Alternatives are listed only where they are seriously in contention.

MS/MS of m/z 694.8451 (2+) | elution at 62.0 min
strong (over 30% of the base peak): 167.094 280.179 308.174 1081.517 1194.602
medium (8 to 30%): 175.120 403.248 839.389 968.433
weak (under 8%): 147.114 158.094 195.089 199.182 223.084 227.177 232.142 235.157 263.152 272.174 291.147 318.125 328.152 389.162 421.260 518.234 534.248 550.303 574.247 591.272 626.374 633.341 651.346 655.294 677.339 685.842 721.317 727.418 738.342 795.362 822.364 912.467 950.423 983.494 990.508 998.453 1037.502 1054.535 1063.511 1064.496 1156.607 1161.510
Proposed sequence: H[Carbamidomethyl]LIETFGGAAC[Carbamidomethyl]R - 0.80; or [Carbamidomethyl]-HLIETFGGAAC[Carbamidomethyl]R - 0.10
The fragments leave the site open.
From protein: Egg-specific protein (693022, Q17219)
Assigned peaks (top candidate):
167.09	a1
1081.52	y10
308.17	b2
280.18	a2
1194.60	y11
968.43	y9
403.25	b3-H2O
839.39	y8
175.12	y1
738.34	y7
421.26	b3
591.27	y6
199.18	internal LI-CO
318.13	y2-NH3
550.30	b4
685.84	precursor-H2O 2+
950.42	y9-H2O
389.16	y3-NH3
158.09	y1-NH3
983.49	b9
574.25	y6-NH3
534.25	y5
633.34	b5-H2O
1063.51	y10-H2O
912.47	b8
1064.50	y10-NH3
1054.54	b10
651.35	b5
227.18	internal LI
721.32	y7-NH3
822.36	y8-NH3

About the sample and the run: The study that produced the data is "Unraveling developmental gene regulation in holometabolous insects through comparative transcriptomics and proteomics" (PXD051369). Species sampled: Bombyx mori. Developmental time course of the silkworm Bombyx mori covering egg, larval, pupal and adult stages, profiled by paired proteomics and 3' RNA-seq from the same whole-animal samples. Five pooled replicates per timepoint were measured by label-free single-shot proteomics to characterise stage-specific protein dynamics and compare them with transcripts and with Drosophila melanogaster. Recorded for this sample: material: whole animal; time: egg, freshly laid (white); stage: egg. The protease here was trypsin. Instrument: Orbitrap Exploris 480; fragmentation: HCD.